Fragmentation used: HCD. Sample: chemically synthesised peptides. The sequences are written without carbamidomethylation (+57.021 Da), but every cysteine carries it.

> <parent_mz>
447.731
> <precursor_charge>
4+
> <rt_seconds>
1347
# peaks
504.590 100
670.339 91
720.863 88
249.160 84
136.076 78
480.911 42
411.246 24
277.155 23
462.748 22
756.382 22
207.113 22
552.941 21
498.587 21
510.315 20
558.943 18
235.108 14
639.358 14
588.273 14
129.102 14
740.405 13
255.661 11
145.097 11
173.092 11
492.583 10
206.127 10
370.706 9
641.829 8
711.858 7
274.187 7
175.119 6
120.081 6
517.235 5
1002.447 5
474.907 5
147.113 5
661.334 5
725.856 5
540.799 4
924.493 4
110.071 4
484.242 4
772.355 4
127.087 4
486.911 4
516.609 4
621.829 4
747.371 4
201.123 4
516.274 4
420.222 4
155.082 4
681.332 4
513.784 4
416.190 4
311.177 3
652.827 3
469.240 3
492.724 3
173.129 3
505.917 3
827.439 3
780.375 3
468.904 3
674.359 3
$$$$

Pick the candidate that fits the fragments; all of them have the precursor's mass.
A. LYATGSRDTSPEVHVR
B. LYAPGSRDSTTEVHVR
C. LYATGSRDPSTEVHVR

C, that is, LYATGSRDPSTEVHVR. Matched b and y fragment ions: 17 for A, 15 for B and 20 for C.

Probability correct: 99%
Fragment assignments:
  110.071 Imm-H
  136.076 Imm-Y
  145.097 internal-AT-CO
  155.082 internal-AT-H2O
  173.092 internal-AT
  175.119 y1
  206.127 y3++
  207.113 internal-YA-CO
  235.108 internal-YA
  249.160 a2
  255.661 y4++
  274.187 y2
  277.155 b2
  311.177 y5-H2O++
  370.706 y6++
  411.246 y3
  416.190 internal-GSRD
  462.748 y8++
  480.911 y13+++
  504.590 y14+++
  510.315 y4
  558.943 y15+++
  639.358 y5
  641.829 y11++
  661.334 y12-H2O++
  670.339 y12++
  711.858 y13-H2O++
  720.863 y13++
  740.405 y6
  747.371 y14-H2O++
  756.382 y14++
  827.439 y7
  924.493 y8